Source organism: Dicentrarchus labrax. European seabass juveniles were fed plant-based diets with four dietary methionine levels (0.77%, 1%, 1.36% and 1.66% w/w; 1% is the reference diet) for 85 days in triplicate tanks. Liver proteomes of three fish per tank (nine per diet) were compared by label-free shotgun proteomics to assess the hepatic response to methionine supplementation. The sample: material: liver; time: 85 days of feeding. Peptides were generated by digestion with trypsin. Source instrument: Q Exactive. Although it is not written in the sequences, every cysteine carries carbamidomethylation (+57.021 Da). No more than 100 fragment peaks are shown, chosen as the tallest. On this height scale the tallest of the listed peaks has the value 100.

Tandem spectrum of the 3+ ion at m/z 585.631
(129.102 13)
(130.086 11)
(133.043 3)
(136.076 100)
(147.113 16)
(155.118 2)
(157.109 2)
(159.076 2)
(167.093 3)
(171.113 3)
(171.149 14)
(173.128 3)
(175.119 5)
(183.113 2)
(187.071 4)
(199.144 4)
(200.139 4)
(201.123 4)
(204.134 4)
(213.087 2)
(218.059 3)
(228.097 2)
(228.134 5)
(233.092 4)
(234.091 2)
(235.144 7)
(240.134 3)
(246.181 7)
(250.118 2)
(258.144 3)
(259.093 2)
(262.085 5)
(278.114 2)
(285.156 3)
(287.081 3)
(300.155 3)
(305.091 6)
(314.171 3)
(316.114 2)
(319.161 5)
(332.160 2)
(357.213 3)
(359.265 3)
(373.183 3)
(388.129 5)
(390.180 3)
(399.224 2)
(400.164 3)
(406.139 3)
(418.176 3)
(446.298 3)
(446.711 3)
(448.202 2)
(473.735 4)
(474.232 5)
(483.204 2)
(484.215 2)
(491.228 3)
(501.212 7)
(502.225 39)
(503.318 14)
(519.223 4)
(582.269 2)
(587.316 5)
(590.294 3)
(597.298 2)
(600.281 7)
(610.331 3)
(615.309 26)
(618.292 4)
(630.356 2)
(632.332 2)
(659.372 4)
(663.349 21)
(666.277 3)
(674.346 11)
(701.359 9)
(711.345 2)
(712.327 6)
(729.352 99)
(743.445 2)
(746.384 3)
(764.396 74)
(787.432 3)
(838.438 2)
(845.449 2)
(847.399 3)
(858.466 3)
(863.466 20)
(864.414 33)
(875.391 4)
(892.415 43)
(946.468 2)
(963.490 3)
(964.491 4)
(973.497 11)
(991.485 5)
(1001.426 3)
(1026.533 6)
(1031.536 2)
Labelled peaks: 147.11 y_1 +K | 246.18 y_2 +V | 359.27 y_3 +L | 446.30 y_4 +S | 503.32 y_5 +G | 663.35 y_6 +C | 764.40 y_7 +T | 863.47 y_8 +V | 1026.53 y_9 +Y | 373.18 b_3 +RES | 502.23 b_4 +E | 615.31 b_5 +L | 729.35 b_6 +N | 892.42 b_7 +Y | 446.71 b_7^2+ | 991.49 b_8 +V | 129.10 y_1-18 | 130.09 y_1-17 | 746.38 y_7-18 | 845.45 y_8-18 | 484.22 b_4-18 | 597.30 b_5-18 | 711.35 b_6-18 | 712.33 b_6-17 | 875.39 b_7-17 | 474.23 a_4 | 587.32 a_5 | 701.36 a_6 | 963.49 a_8 | 173.13 VT-28 internal | 183.11 VT-18 internal | 200.14 LN-28 internal | 201.12 VT internal | 218.06 CG internal | 228.13 LN internal | 234.09 TC-28 internal | 240.13 GSL-18 internal | 250.12 NY-28 internal | 258.14 GSL internal | 262.09 TC internal | 278.11 NY internal | 287.08 CGS-18 internal | 305.09 CGS internal | 357.21 GSLV internal | 406.14 TCGS internal | 418.18 VTCG internal | 133.04 immonium C(cam) | 136.08 immonium Y | 964.49 a_8 iso1
Rank 1: RESELNYVTCGSLVK (confidence 0.99)
Chemical formula: C74H123N21O26S; Cleavages seen: 12 of 14; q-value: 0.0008; Protein match: MIR domain-containing protein (sdf2l1, A0A8C4IP12); Protein positions: 26-40; Specificity: one end was not made by the enzyme; Residues whose order the peaks leave open: R1-S3